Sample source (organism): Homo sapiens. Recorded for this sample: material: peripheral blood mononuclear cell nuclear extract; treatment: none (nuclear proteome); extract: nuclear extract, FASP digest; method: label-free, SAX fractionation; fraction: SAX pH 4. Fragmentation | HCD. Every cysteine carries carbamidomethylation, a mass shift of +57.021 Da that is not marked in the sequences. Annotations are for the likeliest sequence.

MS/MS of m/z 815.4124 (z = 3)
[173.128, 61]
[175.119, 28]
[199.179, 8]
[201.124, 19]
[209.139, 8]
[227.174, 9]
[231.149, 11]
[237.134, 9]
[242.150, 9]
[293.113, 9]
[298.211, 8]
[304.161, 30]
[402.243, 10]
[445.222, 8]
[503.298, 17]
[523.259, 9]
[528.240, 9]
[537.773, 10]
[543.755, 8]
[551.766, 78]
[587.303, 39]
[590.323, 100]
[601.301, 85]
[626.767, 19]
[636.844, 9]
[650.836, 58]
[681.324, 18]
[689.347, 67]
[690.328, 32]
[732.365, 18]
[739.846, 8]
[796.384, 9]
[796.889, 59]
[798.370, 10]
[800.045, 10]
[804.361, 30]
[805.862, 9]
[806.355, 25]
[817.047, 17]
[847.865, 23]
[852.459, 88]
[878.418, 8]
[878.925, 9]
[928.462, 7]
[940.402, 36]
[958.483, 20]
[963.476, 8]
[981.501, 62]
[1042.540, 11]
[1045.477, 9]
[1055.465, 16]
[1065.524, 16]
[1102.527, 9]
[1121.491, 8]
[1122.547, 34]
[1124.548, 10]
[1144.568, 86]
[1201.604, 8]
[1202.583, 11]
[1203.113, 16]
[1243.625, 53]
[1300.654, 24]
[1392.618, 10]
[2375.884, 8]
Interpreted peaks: 175.119: y1+ +R, 402.243: y4+ +AGV, 503.298: y5+ +T, 590.323: y6+ +S, 852.459: y8+ +YV, 981.501: y9+ +E, 1144.568: y10+ +Y, 1243.625: y11+ +V, 958.483: y17++, 1122.547: y20++ +DNV, 201.124: b2+ +TV, 523.259: b9++, 1102.527: b10+ +G, 551.766: b10++, 1201.604: b11+ +V, 601.301: b11++, 1300.654: b12+ +V, 650.836: b12++, 732.365: b13++ +Y, 796.889: b14++ +E, 878.418: b15++ +Y, 963.476: y9-H2O+, 173.128: a2+, 209.139: int. VH-CO, 237.134: int. VH, 293.113: int. YE, 878.925: b15++ isotope
Matches:
  TVDNVHLEHGVVYEYVSTAGVR	99%
Mods: none; Mass error: +0.9 ppm; Bonds covered: 13 of 21; Protein's organism: Homo sapiens